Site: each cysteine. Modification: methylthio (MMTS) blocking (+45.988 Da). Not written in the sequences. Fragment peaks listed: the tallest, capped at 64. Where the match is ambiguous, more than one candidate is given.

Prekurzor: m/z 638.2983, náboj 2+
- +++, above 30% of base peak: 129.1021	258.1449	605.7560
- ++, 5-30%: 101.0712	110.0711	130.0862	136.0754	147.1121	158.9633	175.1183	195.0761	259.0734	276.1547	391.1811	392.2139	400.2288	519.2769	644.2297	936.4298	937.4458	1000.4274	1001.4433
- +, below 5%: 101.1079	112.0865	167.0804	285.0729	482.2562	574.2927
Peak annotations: 147.11 [y1+] | 276.15 [y2+] | 391.18 [y3+] | 519.28 [y4+] | 259.07 [b2+] | 644.23 [b5+] | 1000.43 [b8+] | 129.10 [y1-H2O+] | 130.09 [y1-NH3+] | 258.14 [y2-H2O+] | 195.08 [b2-CH4SO+] | 101.07 [imm Q] | 101.11 [imm K]
Peptide: (-17.03)-QM(+15.99)QQELKDEK
Certainty: confident
Not ruled out: n/a
Calculated mass: 1274.5813 Da
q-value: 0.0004
Source protein: Eisosome protein 1 (EIS1, Q05050)
Protein positions: 503-512
Species: Saccharomyces cerevisiae
Measured neutral mass: 1274.582 Da
Order not fixed by the main ion series: Q1-M2, Q3-E5

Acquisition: Sample organism: Saccharomyces cerevisiae. Proteins were proteolysed with trypsin. Measured on Q Exactive.